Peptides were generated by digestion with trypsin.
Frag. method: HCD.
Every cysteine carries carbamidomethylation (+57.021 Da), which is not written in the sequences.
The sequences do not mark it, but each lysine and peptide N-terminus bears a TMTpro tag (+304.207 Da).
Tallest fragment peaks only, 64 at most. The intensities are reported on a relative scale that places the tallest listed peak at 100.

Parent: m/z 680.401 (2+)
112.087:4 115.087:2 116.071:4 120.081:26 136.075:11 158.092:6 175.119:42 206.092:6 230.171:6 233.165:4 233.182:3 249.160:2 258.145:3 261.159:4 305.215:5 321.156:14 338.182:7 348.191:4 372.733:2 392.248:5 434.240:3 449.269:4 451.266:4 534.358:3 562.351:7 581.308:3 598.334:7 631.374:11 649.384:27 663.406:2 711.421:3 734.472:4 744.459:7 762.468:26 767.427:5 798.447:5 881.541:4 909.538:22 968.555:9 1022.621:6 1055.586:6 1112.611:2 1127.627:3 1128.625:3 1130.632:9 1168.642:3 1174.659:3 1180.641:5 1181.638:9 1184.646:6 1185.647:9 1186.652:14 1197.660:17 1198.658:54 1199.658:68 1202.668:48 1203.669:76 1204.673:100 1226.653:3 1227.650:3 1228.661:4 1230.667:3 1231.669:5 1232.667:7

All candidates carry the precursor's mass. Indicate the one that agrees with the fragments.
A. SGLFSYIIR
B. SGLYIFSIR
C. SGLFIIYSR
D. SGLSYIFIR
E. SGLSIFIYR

E, which is SGLSIFIYR. Matched b and y fragment ions: 6 for A, 6 for B, 6 for C, 8 for D and 14 for E.

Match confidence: confident
Peak identities: imm R-NH3 at 112.09 | imm F at 120.08 | imm Y at 136.08 | y1-NH3 at 158.09 | y1 at 175.12 | GLS internal at 258.15 | tag ion at 305.22 | y2-NH3 at 321.16 | y2 at 338.18 | SIF internal at 348.19 | b1 at 392.25 | y3-NH3 at 434.24 | b2 at 449.27 | y3 at 451.27 | a3 at 534.36 | b3 at 562.35 | y4-NH3 at 581.31 | y4 at 598.33 | b4-H2O at 631.37 | b4 at 649.38 | y5 at 711.42 | a5 at 734.47 | b5-H2O at 744.46 | b5 at 762.47 | y6 at 798.45 | a6 at 881.54 | b6 at 909.54 | y8 at 968.56 | b7 at 1022.62